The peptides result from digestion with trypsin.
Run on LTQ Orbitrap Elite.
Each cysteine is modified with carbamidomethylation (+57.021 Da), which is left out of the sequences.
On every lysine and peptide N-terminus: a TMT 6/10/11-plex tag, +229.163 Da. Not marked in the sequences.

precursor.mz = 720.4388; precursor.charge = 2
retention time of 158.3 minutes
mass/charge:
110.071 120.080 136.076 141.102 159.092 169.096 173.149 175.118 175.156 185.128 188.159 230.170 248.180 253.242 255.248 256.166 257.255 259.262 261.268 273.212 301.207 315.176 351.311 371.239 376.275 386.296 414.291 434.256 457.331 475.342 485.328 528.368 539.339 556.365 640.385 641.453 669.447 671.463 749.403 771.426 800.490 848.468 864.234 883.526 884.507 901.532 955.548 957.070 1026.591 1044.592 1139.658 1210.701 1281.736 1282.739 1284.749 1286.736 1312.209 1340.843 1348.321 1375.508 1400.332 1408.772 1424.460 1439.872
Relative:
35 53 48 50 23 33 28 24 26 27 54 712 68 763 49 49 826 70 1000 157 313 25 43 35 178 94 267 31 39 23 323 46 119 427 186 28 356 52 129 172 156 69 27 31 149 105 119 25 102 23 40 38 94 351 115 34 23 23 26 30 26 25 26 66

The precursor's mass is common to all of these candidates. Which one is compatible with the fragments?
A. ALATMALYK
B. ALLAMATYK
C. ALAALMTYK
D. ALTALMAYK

It is C, ALAALMTYK. b and y ions that find a matching peak: 9 for A, 9 for B, 15 for C and 7 for D.

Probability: 0.99
Peaks accounted for: y1 376.275, y2 539.339, y3 640.385, y4 771.426, y5 884.507, y6 955.548, y7 1026.591, y8 1139.658, b1 301.207, b2 414.291, b3 485.328, b4 556.365, b5 669.447, b6 800.490, b7 901.532, b7-H2O 883.526, a1 273.212, a2 386.296, a3 457.331, a4 528.368, a5 641.453, precursor 1439.872, int LAA 256.166, imm Y 136.076, intact tag 230.170